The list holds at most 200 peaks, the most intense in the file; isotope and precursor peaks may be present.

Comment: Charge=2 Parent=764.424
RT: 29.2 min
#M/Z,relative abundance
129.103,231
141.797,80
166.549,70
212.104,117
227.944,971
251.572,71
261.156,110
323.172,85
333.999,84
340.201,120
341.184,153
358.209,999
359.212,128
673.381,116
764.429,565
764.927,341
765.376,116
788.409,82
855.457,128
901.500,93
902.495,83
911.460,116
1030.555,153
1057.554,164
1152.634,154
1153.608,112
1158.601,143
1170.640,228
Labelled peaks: {"261.156": "y2 +NK", "358.209": "y3 +P", "788.409": "y7", "901.500": "y8 +I", "1158.601": "y10 +QE", "855.457": "b7", "1057.554": "b9 +TT", "1170.640": "b10 +L", "129.103": "y1-H2O", "340.201": "y3-H2O", "341.184": "y3-NH3", "1152.634": "b10-H2O", "1153.608": "b10-NH3", "212.104": "internal-PN", "359.212": "y3 iso1"}
Candidates, best first:
#1 KLQQEIDTTLPNK (99%)
Explained intensity: 51%
Backbone bonds with an ion: 7 of 12
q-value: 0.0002
Measured neutral mass: 1526.833 Da
Order not shown by the fragments: K1-Q3, Q4-E5, N12-K13

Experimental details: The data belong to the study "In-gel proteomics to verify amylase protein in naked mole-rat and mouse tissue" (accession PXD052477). Species in the dataset: Mus musculus and Heterocephalus glaber. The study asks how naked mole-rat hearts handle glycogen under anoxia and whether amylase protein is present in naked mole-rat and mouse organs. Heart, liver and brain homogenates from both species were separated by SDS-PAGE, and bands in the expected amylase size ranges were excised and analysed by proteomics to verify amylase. The sample: extract: in-gel tryptic digest. Protease: trypsin. Spectra were recorded on Orbitrap Exploris 480 using HCD fragmentation.